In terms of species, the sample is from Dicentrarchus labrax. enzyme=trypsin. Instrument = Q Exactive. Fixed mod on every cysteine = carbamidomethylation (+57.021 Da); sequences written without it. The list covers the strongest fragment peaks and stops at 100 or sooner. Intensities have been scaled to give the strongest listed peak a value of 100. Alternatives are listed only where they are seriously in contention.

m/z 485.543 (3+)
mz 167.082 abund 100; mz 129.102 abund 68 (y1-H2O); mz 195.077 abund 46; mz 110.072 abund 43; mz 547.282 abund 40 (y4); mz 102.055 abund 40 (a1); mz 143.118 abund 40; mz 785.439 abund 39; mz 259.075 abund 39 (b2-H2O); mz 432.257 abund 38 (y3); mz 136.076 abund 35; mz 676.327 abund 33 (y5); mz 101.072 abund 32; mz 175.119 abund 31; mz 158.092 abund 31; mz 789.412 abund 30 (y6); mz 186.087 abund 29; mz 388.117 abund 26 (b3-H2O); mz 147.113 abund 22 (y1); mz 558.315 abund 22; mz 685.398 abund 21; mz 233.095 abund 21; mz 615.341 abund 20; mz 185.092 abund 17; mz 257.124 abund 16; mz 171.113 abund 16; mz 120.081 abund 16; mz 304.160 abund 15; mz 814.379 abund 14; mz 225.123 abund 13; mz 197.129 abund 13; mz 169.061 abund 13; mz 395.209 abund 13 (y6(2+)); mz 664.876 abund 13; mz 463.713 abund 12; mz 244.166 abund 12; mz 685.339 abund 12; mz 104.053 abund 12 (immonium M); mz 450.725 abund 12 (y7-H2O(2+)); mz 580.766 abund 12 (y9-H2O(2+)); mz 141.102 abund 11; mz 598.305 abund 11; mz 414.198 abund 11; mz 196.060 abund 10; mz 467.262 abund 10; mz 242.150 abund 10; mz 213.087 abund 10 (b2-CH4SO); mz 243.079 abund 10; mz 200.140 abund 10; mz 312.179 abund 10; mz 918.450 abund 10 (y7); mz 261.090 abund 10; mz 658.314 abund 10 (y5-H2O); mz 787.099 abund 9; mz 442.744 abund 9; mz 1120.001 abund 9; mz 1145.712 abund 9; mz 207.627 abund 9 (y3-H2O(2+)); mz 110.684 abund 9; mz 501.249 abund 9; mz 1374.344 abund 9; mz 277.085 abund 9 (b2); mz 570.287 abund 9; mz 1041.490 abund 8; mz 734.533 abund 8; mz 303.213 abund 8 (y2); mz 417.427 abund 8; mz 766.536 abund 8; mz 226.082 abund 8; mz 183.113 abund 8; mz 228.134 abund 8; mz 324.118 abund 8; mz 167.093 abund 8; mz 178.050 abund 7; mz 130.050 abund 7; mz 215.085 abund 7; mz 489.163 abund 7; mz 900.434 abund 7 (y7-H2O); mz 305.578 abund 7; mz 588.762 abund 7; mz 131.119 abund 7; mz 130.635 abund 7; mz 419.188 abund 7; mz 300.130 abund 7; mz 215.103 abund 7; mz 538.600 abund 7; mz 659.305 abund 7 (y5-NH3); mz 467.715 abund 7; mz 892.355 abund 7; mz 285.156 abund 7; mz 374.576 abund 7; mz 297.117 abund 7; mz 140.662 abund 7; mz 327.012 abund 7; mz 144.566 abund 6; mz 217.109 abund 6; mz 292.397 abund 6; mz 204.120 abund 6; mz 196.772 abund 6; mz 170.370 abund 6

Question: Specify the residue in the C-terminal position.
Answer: K (lysine).

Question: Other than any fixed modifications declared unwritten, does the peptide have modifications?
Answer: Yes. Present: oxidation on M2.

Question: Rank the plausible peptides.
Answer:
* EM[Oxidation]EMELEDERK - 0.95

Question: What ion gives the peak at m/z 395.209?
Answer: m/z 395.209 is y6(2+): the last 6 residues (LEDERK), charge 2+.

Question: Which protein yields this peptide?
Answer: Myosin-9 (LOC127357124, A0A8C4IEE6), residues 1601 to 1611.